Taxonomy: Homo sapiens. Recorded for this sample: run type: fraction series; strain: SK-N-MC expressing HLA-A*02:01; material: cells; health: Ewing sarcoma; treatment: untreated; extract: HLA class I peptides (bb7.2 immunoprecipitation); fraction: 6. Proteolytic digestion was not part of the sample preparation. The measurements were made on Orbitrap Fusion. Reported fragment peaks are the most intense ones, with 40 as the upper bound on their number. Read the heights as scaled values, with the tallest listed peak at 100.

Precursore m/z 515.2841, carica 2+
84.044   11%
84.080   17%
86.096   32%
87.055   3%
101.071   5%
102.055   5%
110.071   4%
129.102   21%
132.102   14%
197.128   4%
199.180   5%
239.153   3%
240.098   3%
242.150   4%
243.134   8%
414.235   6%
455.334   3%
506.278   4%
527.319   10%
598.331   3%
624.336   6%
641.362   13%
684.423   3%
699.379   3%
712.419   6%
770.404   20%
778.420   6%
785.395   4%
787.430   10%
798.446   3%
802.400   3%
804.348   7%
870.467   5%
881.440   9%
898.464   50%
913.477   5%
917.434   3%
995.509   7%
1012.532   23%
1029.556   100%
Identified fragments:
1029.556: p+
898.464: b(8)+
86.096: imm L/I
770.404: b(7)+
84.080: imm K-NH3
132.102: y(1)+
641.362: b(6)+
84.044: imm E-H2O
527.319: b(5)+
881.440: b(8)-NH3+
243.134: y(2)-NH3+
414.235: b(4)+
624.336: b(6)-NH3+
102.055: imm E
101.071: imm Q
870.467: a(8)+
506.278: p-H2O++
242.150: y(2)-H2O+
87.055: imm N
802.400: y(7)+
Proposed sequence: KVGELNEQL - 99%
Modifications: none
Chemical formula: C44H76N12O16
Matched intensity: 72%
Bond coverage: 6 of 8
Protein match: TBC1 domain family member 2B (TBC1D2B, Q9UPU7)
Measured neutral mass: 1028.554 Da
Order taken from the database: K1-V2, G3-E4